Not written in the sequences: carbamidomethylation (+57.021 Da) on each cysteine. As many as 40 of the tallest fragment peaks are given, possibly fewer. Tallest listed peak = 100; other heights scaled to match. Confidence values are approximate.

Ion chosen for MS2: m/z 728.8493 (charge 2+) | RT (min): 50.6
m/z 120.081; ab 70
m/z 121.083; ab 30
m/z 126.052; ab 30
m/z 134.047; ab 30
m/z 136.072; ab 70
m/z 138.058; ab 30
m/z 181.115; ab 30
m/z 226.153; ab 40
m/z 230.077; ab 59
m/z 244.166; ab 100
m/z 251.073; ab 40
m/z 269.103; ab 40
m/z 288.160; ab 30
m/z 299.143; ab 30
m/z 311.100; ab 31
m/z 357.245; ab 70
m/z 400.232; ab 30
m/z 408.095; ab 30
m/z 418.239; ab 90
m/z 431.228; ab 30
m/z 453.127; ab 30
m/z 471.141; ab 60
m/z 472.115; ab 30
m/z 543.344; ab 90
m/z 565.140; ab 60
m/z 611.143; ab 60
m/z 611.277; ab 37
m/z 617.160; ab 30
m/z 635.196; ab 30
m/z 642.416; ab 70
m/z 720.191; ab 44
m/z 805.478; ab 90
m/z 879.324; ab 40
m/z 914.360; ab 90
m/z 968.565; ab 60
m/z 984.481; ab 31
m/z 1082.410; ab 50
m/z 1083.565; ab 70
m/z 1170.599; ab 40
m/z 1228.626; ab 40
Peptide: DNGSDYYVSVLPK (prob. 0.99)
Molecular formula: C65H97N15O23
Theoretical neutral mass: 1455.6882 Da
Precursor error: -2.8 ppm
Cleavages seen: 8 of 12
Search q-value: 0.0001
Precursor neutral mass: 1455.684 Da
Order not fixed by the main ion series: D1-N2, D5-Y6, S9-V10, P12-K13
Fragment matches: 244.166 y2, 543.344 y5, 914.360 b8, 805.478 y7, 357.245 y3, 642.416 y6, 1083.565 y9, 471.141 b5-H2O, 230.077 b2, 226.153 y2-H2O, 1170.599 y10, 635.196 b6-NH3

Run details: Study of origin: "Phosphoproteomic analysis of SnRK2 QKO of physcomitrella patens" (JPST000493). Conditions of this sample: organism: Physcomitrella patens. Cleavage enzyme: trypsin. The instrument used was TripleTOF 5600.